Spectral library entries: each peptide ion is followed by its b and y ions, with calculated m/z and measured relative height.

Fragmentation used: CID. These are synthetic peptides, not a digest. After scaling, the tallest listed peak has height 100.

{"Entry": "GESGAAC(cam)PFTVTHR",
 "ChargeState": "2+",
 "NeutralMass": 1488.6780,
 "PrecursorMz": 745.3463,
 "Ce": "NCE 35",
 "peakList": [[274.103, 1, "b3"], [312.178, 4, "y2"], [402.162, 3, "b5"], [413.226, 21, "y3"], [429.235, 3, "y7++"], [473.199, 5, "b6"], [509.250, 8, "y8++"], [512.294, 9, "y4"], [544.769, 8, "y9++"], [580.287, 6, "y10++"], [608.798, 11, "y11++"], [613.342, 11, "y5"], [633.230, 11, "b7"], [652.314, 36, "y12++"], [658.290, 1, "b13++"], [760.410, 4, "y6"], [857.463, 100, "y7"], [877.351, 3, "b9"], [978.399, 2, "b10"], [1017.493, 45, "y8"], [1077.467, 8, "b11"], [1088.531, 25, "y9"], [1159.568, 2, "y10"], [1178.515, 2, "b12"], [1216.589, 2, "y11"], [1315.574, 4, "b13"]]}

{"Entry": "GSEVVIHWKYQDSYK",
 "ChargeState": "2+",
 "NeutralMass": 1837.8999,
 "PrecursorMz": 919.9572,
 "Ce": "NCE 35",
 "peakList": [[274.103, 2, "b3"], [310.176, 6, "y2"], [373.172, 10, "b4"], [397.208, 25, "y3"], [454.735, 9, "b8++"], [472.240, 12, "b5"], [512.235, 10, "y4"], [559.269, 2, "y8++"], [585.324, 9, "b6"], [600.314, 1, "b10++"], [627.799, 16, "y9++"], [640.294, 9, "y5"], [664.343, 3, "b11++"], [684.341, 15, "y10++"], [721.857, 6, "b12++"], [722.383, 39, "b7"], [733.875, 20, "y11++"], [765.373, 13, "b13++"], [783.409, 32, "y12++"], [803.357, 48, "y6"], [846.904, 20, "b14++"], [847.930, 13, "y13++"], [908.462, 26, "b8"], [931.452, 29, "y7"], [1036.557, 20, "b9"], [1117.531, 71, "y8"], [1199.621, 6, "b10"], [1254.590, 100, "y9"], [1327.679, 10, "b11"], [1367.674, 36, "y10"], [1442.706, 39, "b12"], [1466.743, 13, "y11"], [1529.738, 6, "b13"], [1565.811, 3, "y12"], [1692.802, 3, "b14"]]}

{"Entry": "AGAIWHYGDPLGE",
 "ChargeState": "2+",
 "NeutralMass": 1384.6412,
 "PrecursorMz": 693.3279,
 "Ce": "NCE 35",
 "peakList": [[205.082, 4, "y2"], [313.187, 6, "b4"], [415.219, 61, "y4"], [428.709, 7, "b8++"], [499.266, 11, "b5"], [530.246, 11, "y5"], [534.749, 11, "b10++"], [537.238, 6, "y9++"], [587.267, 6, "y6"], [591.291, 63, "b11++"], [593.780, 20, "y10++"], [619.801, 100, "b12++"], [629.299, 20, "y11++"], [636.325, 20, "b6"], [657.809, 6, "y12++"], [750.330, 13, "y7"], [799.389, 13, "b7"], [856.410, 11, "b8"], [887.389, 26, "y8"], [971.437, 80, "b9"], [1068.490, 7, "b10"], [1073.469, 41, "y9"], [1181.574, 39, "b11"], [1186.553, 4, "y10"], [1238.595, 13, "b12"]]}

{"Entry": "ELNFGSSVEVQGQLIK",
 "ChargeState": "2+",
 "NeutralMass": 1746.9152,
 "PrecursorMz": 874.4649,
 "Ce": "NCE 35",
 "peakList": [[260.197, 5, "y2"], [357.177, 9, "b3"], [373.281, 14, "y3"], [457.769, 7, "y8++"], [501.340, 9, "y4"], [504.245, 11, "b4"], [507.303, 34, "y9++"], [558.361, 55, "y5"], [561.267, 7, "b5"], [594.335, 5, "y11++"], [622.846, 7, "y12++"], [648.299, 9, "b6"], [686.420, 55, "y6"], [696.380, 34, "y13++"], [735.331, 7, "b7"], [753.402, 34, "y14++"], [785.488, 64, "y7"], [809.944, 9, "y15++"], [834.399, 23, "b8"], [914.531, 100, "y8"], [963.442, 9, "b9"], [1013.599, 36, "y9"], [1062.510, 18, "b10"], [1100.631, 52, "y10"], [1187.663, 25, "y11"], [1190.569, 23, "b11"], [1244.684, 61, "y12"], [1247.590, 11, "b12"], [1375.649, 16, "b13"], [1391.753, 18, "y13"], [1488.733, 14, "b14"], [1505.796, 7, "y14"], [1601.817, 16, "b15"]]}

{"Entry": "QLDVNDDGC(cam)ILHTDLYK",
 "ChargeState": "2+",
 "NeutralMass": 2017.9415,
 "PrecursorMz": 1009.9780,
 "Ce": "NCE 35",
 "peakList": [[310.176, 9, "y2"], [357.177, 3, "b3"], [423.260, 25, "y3"], [456.245, 3, "b4"], [501.785, 2, "y8++"], [538.287, 20, "y4"], [570.288, 3, "b5"], [581.800, 2, "y9++"], [610.311, 11, "y10++"], [639.335, 39, "y5"], [667.824, 30, "y11++"], [685.315, 10, "b6"], [725.338, 7, "y12++"], [741.338, 2, "b13++"], [776.394, 68, "y6"], [782.359, 49, "y13++"], [798.852, 3, "b14++"], [800.342, 12, "b7"], [831.893, 76, "y14++"], [855.394, 3, "b15++"], [857.364, 7, "b8"], [889.478, 98, "y7"], [936.925, 10, "b16++"], [945.949, 4, "y16++"], [1002.562, 69, "y8"], [1017.394, 1, "b9"], [1130.478, 4, "b10"], [1162.593, 8, "y9"], [1219.614, 100, "y10"], [1243.562, 8, "b11"], [1334.641, 50, "y11"], [1380.621, 9, "b12"], [1449.668, 15, "y12"], [1481.669, 3, "b13"], [1563.711, 20, "y13"], [1596.696, 15, "b14"], [1662.779, 6, "y14"], [1709.780, 3, "b15"], [1777.806, 6, "y15"], [1872.843, 2, "b16"]]}

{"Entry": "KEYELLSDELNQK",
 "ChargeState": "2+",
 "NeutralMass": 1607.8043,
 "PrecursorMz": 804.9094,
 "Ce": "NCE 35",
 "peakList": [[258.145, 8, "b2"], [275.171, 3, "y2"], [373.688, 2, "y6++"], [389.214, 13, "y3"], [417.204, 2, "y7++"], [421.208, 4, "b3"], [432.229, 3, "b7++"], [473.746, 2, "y8++"], [489.743, 2, "b8++"], [502.298, 18, "y4"], [530.288, 1, "y9++"], [550.251, 13, "b4"], [554.264, 3, "b9++"], [594.809, 3, "y10++"], [610.806, 4, "b10++"], [631.341, 47, "y5"], [663.335, 33, "b5"], [667.827, 7, "b11++"], [676.341, 8, "y11++"], [731.857, 19, "b12++"], [740.862, 34, "y12++"], [746.368, 27, "y6"], [776.419, 100, "b6"], [833.400, 94, "y7"], [863.451, 16, "b7"], [946.484, 71, "y8"], [978.478, 43, "b8"], [1059.568, 50, "y9"], [1107.520, 22, "b9"], [1188.611, 20, "y10"], [1220.604, 29, "b10"], [1334.647, 13, "b11"], [1351.674, 38, "y11"], [1462.706, 22, "b12"], [1480.717, 31, "y12"]]}

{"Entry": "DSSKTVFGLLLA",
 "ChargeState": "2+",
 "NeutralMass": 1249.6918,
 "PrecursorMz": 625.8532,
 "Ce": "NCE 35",
 "peakList": [[203.066, 4, "b2"], [316.223, 5, "y3"], [418.193, 2, "b4"], [468.245, 4, "b9++"], [486.329, 4, "y5"], [519.241, 1, "b5"], [524.824, 55, "y10++"], [581.329, 100, "b11++"], [618.309, 2, "b6"], [633.397, 2, "y6"], [765.378, 9, "b7"], [822.399, 1, "b8"], [833.513, 2, "y8"], [935.483, 21, "b9"], [1048.640, 33, "y10"]]}

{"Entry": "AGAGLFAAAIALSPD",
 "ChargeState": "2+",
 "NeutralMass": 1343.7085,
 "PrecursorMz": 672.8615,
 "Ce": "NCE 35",
 "peakList": [[231.098, 30, "y2"], [318.130, 55, "y3"], [370.208, 2, "b5"], [431.214, 3, "y4"], [502.251, 22, "y5"], [517.277, 3, "b6"], [588.314, 3, "b7"], [615.335, 12, "y6"], [659.351, 9, "b8"], [686.372, 7, "y7"], [730.388, 8, "b9"], [757.409, 4, "y8"], [828.446, 3, "y9"], [843.472, 30, "b10"], [914.509, 9, "b11"], [975.515, 3, "y10"], [1027.594, 100, "b12"], [1114.625, 57, "b13"]]}

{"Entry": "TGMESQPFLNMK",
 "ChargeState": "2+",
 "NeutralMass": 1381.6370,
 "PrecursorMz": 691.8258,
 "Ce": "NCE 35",
 "peakList": [[278.153, 3, "y2"], [290.117, 2, "b3"], [375.204, 3, "y6++"], [392.196, 15, "y3"], [419.159, 9, "b4"], [482.750, 1, "y8++"], [505.280, 7, "y4"], [506.192, 5, "b5"], [547.271, 2, "y9++"], [612.791, 11, "y10++"], [634.250, 27, "b6"], [641.302, 2, "y11++"], [652.349, 3, "y5"], [731.303, 3, "b7"], [749.401, 100, "y6"], [877.460, 13, "y7"], [878.371, 5, "b8"], [964.492, 30, "y8"], [991.455, 15, "b9"], [1093.535, 13, "y9"], [1105.498, 4, "b10"], [1236.539, 7, "b11"]]}

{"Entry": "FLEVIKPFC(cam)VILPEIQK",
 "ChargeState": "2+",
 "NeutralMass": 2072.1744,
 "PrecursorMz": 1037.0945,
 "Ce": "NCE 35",
 "peakList": [[388.255, 4, "y3"], [390.202, 11, "b3"], [489.271, 16, "b4"], [517.298, 1, "y4"], [602.355, 10, "b5"], [614.351, 40, "y5"], [617.339, 3, "b10++"], [727.435, 15, "y6"], [730.450, 7, "b6"], [736.421, 12, "y12++"], [792.963, 4, "y13++"], [827.503, 1, "b7"], [840.519, 6, "y7"], [842.497, 8, "y14++"], [843.470, 4, "b14++"], [907.018, 6, "y15++"], [939.587, 3, "y8"], [964.042, 1, "b16++"], [974.571, 1, "b8"], [1099.618, 3, "y9"], [1134.602, 1, "b9"], [1233.670, 4, "b10"], [1246.686, 3, "y10"], [1343.739, 100, "y11"], [1346.754, 13, "b11"], [1459.838, 26, "b12"], [1471.834, 21, "y12"], [1584.918, 6, "y13"], [1685.933, 3, "b14"], [1799.018, 3, "b15"]]}

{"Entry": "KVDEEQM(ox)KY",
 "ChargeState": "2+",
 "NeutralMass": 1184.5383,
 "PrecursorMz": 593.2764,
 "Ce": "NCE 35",
 "peakList": [[182.081, 6, "y1"], [228.171, 7, "b2"], [293.139, 3, "y4++"], [310.176, 19, "y2"], [343.198, 29, "b3"], [438.692, 5, "b7++"], [457.212, 13, "y3"], [472.240, 18, "b4"], [479.695, 10, "y7++"], [502.740, 39, "b8++"], [585.270, 100, "y4"], [601.283, 14, "b5"], [714.313, 19, "y5"], [729.341, 23, "b6"], [843.355, 31, "y6"], [876.377, 58, "b7"], [958.382, 51, "y7"], [1004.472, 23, "b8"], [1057.451, 31, "y8"]]}

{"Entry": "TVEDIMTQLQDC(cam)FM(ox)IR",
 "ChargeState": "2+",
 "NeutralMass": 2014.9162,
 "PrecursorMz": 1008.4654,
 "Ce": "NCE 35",
 "peakList": [[288.203, 2, "y2"], [330.166, 1, "b3"], [435.238, 14, "y3"], [445.193, 4, "b4"], [558.277, 8, "b5"], [582.307, 17, "y4"], [613.786, 2, "y9++"], [664.310, 2, "y10++"], [689.317, 14, "b6"], [729.831, 2, "y11++"], [742.337, 35, "y5"], [786.373, 3, "y12++"], [790.365, 11, "b7"], [843.886, 3, "y13++"], [857.364, 97, "y6"], [908.407, 18, "y14++"], [918.424, 33, "b8"], [957.942, 1, "y15++"], [985.423, 100, "y7"], [1031.508, 34, "b9"], [1098.507, 84, "y8"], [1159.566, 33, "b10"], [1226.566, 37, "y9"], [1274.593, 17, "b11"], [1327.613, 66, "y10"], [1434.624, 11, "b12"], [1458.654, 47, "y11"], [1571.738, 5, "y12"], [1581.692, 12, "b13"], [1686.765, 4, "y13"], [1728.728, 11, "b14"], [1841.812, 21, "b15"]]}

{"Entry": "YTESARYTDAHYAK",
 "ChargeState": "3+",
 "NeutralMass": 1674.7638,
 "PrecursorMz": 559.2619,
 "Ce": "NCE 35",
 "peakList": [[265.118, 7, "b2"], [295.158, 3, "y5++"], [381.213, 1, "y3"], [486.725, 2, "b8++"], [518.272, 2, "y4"], [544.238, 3, "b9++"], [589.309, 4, "y5"], [598.296, 6, "y10++"], [641.812, 12, "y11++"], [648.286, 2, "b11++"], [704.336, 2, "y6"], [706.334, 100, "y12++"], [708.331, 2, "b6"], [729.818, 2, "b12++"], [756.857, 38, "y13++"], [765.336, 5, "b13++"]]}